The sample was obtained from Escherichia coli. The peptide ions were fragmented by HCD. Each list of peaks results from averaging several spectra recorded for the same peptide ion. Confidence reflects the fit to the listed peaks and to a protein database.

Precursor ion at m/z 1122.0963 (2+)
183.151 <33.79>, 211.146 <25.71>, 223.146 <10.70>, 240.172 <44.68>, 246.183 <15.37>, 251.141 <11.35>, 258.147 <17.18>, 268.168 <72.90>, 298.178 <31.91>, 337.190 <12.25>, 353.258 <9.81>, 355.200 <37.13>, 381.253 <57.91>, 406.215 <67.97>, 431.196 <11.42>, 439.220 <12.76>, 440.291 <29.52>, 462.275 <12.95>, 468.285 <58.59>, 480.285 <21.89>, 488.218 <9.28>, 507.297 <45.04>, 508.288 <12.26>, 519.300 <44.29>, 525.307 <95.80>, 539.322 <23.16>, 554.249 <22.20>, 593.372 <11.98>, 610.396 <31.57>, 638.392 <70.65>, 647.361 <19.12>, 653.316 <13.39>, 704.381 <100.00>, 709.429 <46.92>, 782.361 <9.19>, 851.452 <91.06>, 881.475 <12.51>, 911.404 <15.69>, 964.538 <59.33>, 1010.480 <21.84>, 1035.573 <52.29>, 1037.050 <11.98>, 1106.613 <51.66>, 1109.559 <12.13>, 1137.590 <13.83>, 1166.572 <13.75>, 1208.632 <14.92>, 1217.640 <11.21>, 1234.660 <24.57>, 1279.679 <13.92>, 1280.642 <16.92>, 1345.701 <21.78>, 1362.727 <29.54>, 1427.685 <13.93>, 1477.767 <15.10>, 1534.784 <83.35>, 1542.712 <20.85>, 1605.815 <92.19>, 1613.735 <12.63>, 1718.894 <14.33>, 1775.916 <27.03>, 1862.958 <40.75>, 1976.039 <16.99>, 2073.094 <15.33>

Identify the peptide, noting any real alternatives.
1) (cam)-IPISGIAGDQQAALFGQLC(cam)VK - 0.99

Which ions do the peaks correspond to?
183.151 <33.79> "internal PI-CO", 211.146 <25.71> "internal PI", 223.146 <10.70> "?", 240.172 <44.68> "a2", 246.183 <15.37> "y2", 251.141 <11.35> "?", 258.147 <17.18> "internal ISG", 268.168 <72.90> "b2", 298.178 <31.91> "internal PIS", 337.190 <12.25> "?", 353.258 <9.81> "a3", 355.200 <37.13> "internal PISG", 381.253 <57.91> "b3", 406.215 <67.97> "y3", 431.196 <11.42> "?", 439.220 <12.76> "?", 440.291 <29.52> "a4", 462.275 <12.95> "?", 468.285 <58.59> "b4", 480.285 <21.89> "?", 488.218 <9.28> "?", 507.297 <45.04> "b5-H2O", 508.288 <12.26> "?", 519.300 <44.29> "y4", 525.307 <95.80> "b5", 539.322 <23.16> "internal PISGIA", 554.249 <22.20> "?", 593.372 <11.98> "?", 610.396 <31.57> "a6", 638.392 <70.65> "b6", 647.361 <19.12> "y5", 653.316 <13.39> "?", 704.381 <100.00> "y6", 709.429 <46.92> "b7", 782.361 <9.19> "?", 851.452 <91.06> "y7", 881.475 <12.51> "b9", 911.404 <15.69> "?", 964.538 <59.33> "y8", 1010.480 <21.84> "?", 1035.573 <52.29> "y9", 1037.050 <11.98> "y20²⁺", 1106.613 <51.66> "y10", 1109.559 <12.13> "?", 1137.590 <13.83> "b11", 1166.572 <13.75> "?", 1208.632 <14.92> "b12", 1217.640 <11.21> "y11-NH3", 1234.660 <24.57> "y11", 1279.679 <13.92> "b13", 1280.642 <16.92> "?", 1345.701 <21.78> "y12-NH3", 1362.727 <29.54> "y12", 1427.685 <13.93> "?", 1477.767 <15.10> "y13", 1534.784 <83.35> "y14", 1542.712 <20.85> "?", 1605.815 <92.19> "y15", 1613.735 <12.63> "?", 1718.894 <14.33> "y16", 1775.916 <27.03> "y17", 1862.958 <40.75> "y18", 1976.039 <16.99> "y19", 2073.094 <15.33> "y20"

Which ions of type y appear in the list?
y2, y3, y4, y5, y6, y7, y8, y9, y10, y11, y12, y13, y14, y15, y16, y17, y18, y19 and y20.

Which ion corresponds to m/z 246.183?
What appears at m/z 246.183 is y2, namely the last 2 residues (VK), charge 1+.